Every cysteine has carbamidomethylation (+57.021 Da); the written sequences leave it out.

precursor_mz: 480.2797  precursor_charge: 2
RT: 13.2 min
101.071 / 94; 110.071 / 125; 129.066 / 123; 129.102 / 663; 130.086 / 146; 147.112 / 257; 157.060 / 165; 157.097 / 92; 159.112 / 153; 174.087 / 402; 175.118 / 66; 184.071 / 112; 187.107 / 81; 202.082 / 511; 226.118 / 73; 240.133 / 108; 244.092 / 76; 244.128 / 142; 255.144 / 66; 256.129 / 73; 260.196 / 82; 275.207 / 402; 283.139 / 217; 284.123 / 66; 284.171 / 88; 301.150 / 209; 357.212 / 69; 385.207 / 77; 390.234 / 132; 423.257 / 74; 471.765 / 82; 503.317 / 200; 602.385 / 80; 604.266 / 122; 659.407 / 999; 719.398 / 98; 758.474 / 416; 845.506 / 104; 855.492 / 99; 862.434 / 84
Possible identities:
1) NSVGVLDKK	0.99
Calculated monoisotopic mass: 958.5447 Da
Backbone bonds with an ion: 8 of 8
Residues the ladder does not order: none
Marked peaks: 129.102 [y1-H2O], 130.086 [y1-NH3], 147.112 [y1], 157.097 [int VG], 159.112 [int SV-CO], 174.087 [a2], 184.071 [b2-H2O], 187.107 [int SV], 202.082 [b2], 244.128 [int DK], 275.207 [y2], 283.139 [b3-H2O], 284.123 [b3-NH3], 301.150 [b3], 357.212 [int LDK], 385.207 [int GVLD], 390.234 [y3], 423.257 [y8++], 471.765 [parent-NH3++], 503.317 [y4], 602.385 [y5], 659.407 [y6], 758.474 [y7], 845.506 [y8]

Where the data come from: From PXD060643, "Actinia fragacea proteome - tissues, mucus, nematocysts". The sample was taken from Actinia fragacea. Digestion: trypsin. For these measurements the instrument was Q Exactive HF.